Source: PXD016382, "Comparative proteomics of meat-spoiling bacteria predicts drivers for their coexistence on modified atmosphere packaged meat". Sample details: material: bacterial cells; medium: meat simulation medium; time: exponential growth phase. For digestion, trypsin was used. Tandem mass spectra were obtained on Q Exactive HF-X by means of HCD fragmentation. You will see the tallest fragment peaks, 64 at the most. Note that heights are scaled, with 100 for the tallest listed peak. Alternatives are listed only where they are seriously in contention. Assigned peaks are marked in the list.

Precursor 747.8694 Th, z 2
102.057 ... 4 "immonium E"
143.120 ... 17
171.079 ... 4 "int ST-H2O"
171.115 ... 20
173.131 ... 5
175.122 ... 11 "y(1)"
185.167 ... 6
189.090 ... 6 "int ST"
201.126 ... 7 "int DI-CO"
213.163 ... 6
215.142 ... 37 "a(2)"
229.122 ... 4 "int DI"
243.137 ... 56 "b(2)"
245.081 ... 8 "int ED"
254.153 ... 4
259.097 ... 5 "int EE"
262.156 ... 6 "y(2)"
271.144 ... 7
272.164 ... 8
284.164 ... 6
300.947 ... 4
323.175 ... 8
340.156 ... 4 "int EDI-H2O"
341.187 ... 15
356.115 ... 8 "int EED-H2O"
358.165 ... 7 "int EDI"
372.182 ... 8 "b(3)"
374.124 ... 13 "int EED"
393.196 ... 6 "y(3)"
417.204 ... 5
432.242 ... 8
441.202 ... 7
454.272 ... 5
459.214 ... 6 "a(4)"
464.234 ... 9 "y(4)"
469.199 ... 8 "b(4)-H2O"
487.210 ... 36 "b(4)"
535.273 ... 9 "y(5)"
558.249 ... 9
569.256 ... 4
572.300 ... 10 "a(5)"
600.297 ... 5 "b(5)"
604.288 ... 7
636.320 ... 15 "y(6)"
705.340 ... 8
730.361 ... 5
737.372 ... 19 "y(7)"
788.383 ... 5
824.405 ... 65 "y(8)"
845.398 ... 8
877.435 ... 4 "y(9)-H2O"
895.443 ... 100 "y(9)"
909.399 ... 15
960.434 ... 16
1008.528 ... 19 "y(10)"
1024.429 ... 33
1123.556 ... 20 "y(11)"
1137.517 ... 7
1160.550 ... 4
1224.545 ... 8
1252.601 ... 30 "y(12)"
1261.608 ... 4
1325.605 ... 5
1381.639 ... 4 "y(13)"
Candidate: IEEDIASTTAAMSR
Certainty: very high
Modifications: none
Chemical formula: C60H103N17O25S
Monoisotopic mass: 1493.7032 Da
Mass error: +14.1 ppm
Cleavages seen: 13 of 13
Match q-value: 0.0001
From protein: Chromosome partition protein Smc (smc, A0A2X0QQ28)
Position in protein: 731-744
Neutral mass: 1493.724 Da
Stretches of unproven order: none
Probably mixed in: AVTSIDGM(+15.99)TGDWAR [z=2] - b(2) 171.115, b(3) 272.164, y(3) 432.242, y(5) 604.288, y(6) 705.340, y(8) 909.399, y(9) 1024.429, y(10) 1137.517, y(11) 1224.545, y(12) 1325.605